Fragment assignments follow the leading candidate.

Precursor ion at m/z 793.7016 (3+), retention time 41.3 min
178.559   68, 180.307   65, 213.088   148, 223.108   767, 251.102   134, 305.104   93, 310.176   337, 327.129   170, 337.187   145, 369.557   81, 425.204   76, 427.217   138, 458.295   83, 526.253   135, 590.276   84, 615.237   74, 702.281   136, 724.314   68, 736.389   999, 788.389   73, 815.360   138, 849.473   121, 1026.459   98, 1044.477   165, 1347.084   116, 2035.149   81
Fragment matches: {"y6": 736.389, "a2": 223.108, "y2": 310.176, "PDN internal": 327.129, "b10": 1044.477, "PD internal": 213.088, "PLTD internal": 427.217, "b6": 702.281, "y4": 526.253, "b2": 251.102, "y7": 849.473, "b10-H2O": 1026.459, "y3": 425.204}
Hits:
- SYADQHLAGTPDNC(cam)LPLTDYK | good, 90%
Modified residues: carbamidomethylation on C14
Molecular formula: C103H155N27O36S
Precursor error: -0.8 ppm
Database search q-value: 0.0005
Neutral mass: 2378.083 Da
Order not shown by the fragments: S1-Y2, A3-H6, L7-T10, P11-C14, P16-L17, Y20-K21

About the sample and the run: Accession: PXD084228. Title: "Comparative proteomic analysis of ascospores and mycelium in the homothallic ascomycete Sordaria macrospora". The sample analysed here came from Sordaria macrospora. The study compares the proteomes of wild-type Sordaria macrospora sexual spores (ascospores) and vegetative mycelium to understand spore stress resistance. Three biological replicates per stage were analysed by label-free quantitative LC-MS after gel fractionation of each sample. The sample: genotype: wild type; medium: SWG medium. The digest was prepared with trypsin. Which instrument and fragmentation? Q Exactive HF and HCD.